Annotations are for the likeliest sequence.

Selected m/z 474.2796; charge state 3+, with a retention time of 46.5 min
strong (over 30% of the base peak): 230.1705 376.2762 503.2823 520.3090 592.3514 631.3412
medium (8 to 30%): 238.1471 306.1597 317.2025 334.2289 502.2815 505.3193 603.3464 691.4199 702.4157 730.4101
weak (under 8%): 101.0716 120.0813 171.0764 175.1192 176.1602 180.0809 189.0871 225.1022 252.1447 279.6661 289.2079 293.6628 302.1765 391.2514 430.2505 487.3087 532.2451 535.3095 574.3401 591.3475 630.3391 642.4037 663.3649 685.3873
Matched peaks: {"y_1": 376.2762, "y_2": 505.3193, "y_3": 592.3514, "y_4": 691.4199, "b_1": 317.2025, "b_2": 503.2823, "b_3": 631.3412, "b_4": 730.4101, "y_2-H2O": 487.3087, "y_3-H2O": 574.3401, "a_1": 289.2079, "a_3": 603.3464, "a_4": 702.4157, "Q immonium": 101.0716, "tag ion": 230.1705}
Match: [+229.1629]-SWQVVSEK[+229.1629] - almost certain
Chemical formula: C59[13C]8H107N13[15N]2O18
Calculated mass: 1419.8128 Da
Intensity explained: 72%
Backbone bonds with an ion: 7 of 7
Protein: Titin (Ttn, A2ASS6)
Organism: Mus musculus
Neutral mass: 1419.817 Da

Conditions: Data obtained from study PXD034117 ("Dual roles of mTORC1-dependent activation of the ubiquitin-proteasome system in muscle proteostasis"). The sample is from Mus musculus. Conditions of this sample: material: skeletal muscle. The enzyme used for digestion was trypsin. Instrument = Q Exactive HF.